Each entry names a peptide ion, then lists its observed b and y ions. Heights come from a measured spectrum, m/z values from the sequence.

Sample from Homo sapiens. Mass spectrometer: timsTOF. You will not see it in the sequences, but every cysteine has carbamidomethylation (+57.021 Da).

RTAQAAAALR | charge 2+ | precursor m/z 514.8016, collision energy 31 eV
-----
329.193 / 44 "b3"
359.240 / 52 "y3"
430.277 / 31 "y4"
457.252 / 75 "b4"
501.314 / 61 "y5"
528.289 / 85 "b5"
572.352 / 79 "y6"
599.326 / 63 "b6"
670.363 / 100 "b7"
700.410 / 55 "y7"
741.400 / 90 "b8"
771.447 / 62 "y8"
854.484 / 72 "b9"
872.495 / 41 "y9"
-----

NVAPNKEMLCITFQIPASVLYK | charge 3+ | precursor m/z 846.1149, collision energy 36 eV
-----
382.208 / 48 "b4"
389.229 / 16 "y7^2+"
579.276 / 70 "b10^2+"
624.346 / 41 "b6"
633.858 / 43 "y11^2+"
686.342 / 100 "b12^2+"
777.451 / 35 "y7"
890.535 / 45 "y8"
964.492 / 34 "b17^2+"
997.514 / 22 "b9"
1018.593 / 62 "y9"
1057.542 / 18 "b19^2+"
1157.544 / 32 "b10"
1162.113 / 42 "y20^2+"
1165.662 / 18 "y10"
-----

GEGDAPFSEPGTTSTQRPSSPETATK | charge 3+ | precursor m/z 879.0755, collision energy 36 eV
-----
359.120 / 70 "b4"
430.157 / 94 "b5"
674.278 / 18 "b7"
733.373 / 70 "y7"
873.437 / 55 "y17^2+"
937.958 / 54 "y18^2+"
981.474 / 74 "y19^2+"
1103.535 / 100 "y21^2+"
-----

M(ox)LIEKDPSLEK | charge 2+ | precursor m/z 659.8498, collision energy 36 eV
-----
261.127 / 53 "b2"
374.211 / 63 "b3"
476.271 / 57 "y4"
503.253 / 100 "b4"
573.324 / 52 "y5"
631.348 / 35 "b5"
688.351 / 50 "y6"
746.375 / 59 "b6"
816.446 / 80 "y7"
930.460 / 26 "b8"
945.489 / 28 "y8"
1043.544 / 40 "b9"
1058.573 / 45 "y9"
1172.587 / 53 "b10"
-----

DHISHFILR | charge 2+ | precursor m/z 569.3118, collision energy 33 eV
-----
253.093 / 47 "b2"
288.203 / 15 "y2"
366.177 / 22 "b3"
401.287 / 9 "y3"
453.209 / 19 "b4"
548.355 / 13 "y4"
590.268 / 26 "b5"
685.414 / 14 "y5"
737.337 / 10 "b6"
772.446 / 100 "y6"
850.421 / 17 "b7"
885.531 / 48 "y7"
-----

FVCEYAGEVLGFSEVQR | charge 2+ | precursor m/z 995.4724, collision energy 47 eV
-----
536.217 / 46 "b4"
618.321 / 80 "y5"
822.410 / 100 "y7"
1034.563 / 33 "y9"
1163.605 / 8 "y10"
-----

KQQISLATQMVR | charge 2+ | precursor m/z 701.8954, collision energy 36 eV
-----
257.161 / 30 "b2"
274.187 / 16 "y2"
385.219 / 49 "b3"
405.228 / 31 "y3"
498.303 / 40 "b4"
533.286 / 14 "y4"
585.336 / 27 "b5"
634.334 / 38 "y5"
698.420 / 25 "b6"
705.371 / 100 "y6"
769.457 / 23 "b7"
818.455 / 48 "y7"
870.504 / 9 "b8"
905.487 / 99 "y8"
998.563 / 9 "b9"
1018.571 / 62 "y9"
1129.603 / 15 "b10"
1146.630 / 32 "y10"
1228.672 / 4 "b11"
1274.688 / 19 "y11"
-----

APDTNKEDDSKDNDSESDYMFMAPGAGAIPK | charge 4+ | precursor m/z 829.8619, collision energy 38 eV
-----
244.166 / 33 "y2"
355.713 / 50 "y8^2+"
357.250 / 31 "y3"
485.308 / 53 "y5"
530.286 / 46 "y11^2+"
556.345 / 38 "y6"
613.367 / 36 "y7"
710.420 / 100 "y8"
715.805 / 58 "b13^2+"
756.352 / 6 "b7"
773.319 / 36 "b14^2+"
781.457 / 33 "y9"
871.379 / 12 "b8"
881.356 / 62 "b16^2+"
912.497 / 36 "y10"
982.385 / 21 "b18^2+"
986.406 / 43 "b9"
1059.566 / 37 "y11"
1063.917 / 33 "b19^2+"
1129.437 / 56 "b20^2+"
1190.606 / 24 "y12"
1202.972 / 57 "b21^2+"
1304.010 / 41 "b23^2+"
-----

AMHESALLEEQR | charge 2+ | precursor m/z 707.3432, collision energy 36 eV
-----
303.178 / 38 "y2"
340.144 / 60 "b3"
432.220 / 45 "y3"
561.263 / 16 "y4"
627.255 / 49 "b6"
674.347 / 100 "y5"
740.340 / 48 "b7"
945.500 / 17 "y8"
1074.543 / 40 "y9"
1111.509 / 8 "b10"
-----

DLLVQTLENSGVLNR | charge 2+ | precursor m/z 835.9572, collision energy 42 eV
-----
229.118 / 56 "b2"
289.162 / 73 "y2"
342.202 / 100 "b3"
402.246 / 56 "y3"
441.271 / 7 "b4"
501.314 / 45 "y4"
558.336 / 50 "y5"
569.329 / 40 "b5"
645.368 / 75 "y6"
670.377 / 50 "b6"
759.411 / 58 "y7"
888.453 / 42 "y8"
912.504 / 15 "b8"
1001.537 / 80 "y9"
1026.547 / 30 "b9"
1102.585 / 68 "y10"
1230.644 / 40 "y11"
1329.712 / 23 "y12"
-----

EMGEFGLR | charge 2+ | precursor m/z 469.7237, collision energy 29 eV
-----
318.112 / 48 "b3"
345.224 / 100 "y3"
492.293 / 26 "y4"
621.336 / 48 "y5"
678.357 / 83 "y6"
809.397 / 17 "y7"
-----

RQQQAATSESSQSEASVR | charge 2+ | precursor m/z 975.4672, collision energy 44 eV
-----
361.219 / 97 "y3"
432.257 / 29 "y4"
683.358 / 33 "b6"
871.438 / 12 "b8"
1338.613 / 100 "y13"
-----

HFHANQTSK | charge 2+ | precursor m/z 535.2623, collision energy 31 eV
-----
285.135 / 58 "b2"
493.231 / 44 "b4"
577.294 / 25 "y5"
648.331 / 75 "y6"
735.332 / 21 "b6"
785.390 / 100 "y7"
932.458 / 47 "y8"
-----

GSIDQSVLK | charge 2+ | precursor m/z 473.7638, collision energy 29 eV
-----
260.197 / 33 "y2"
373.172 / 59 "b4"
446.297 / 33 "y4"
574.356 / 37 "y5"
689.383 / 100 "y6"
802.467 / 46 "y7"
-----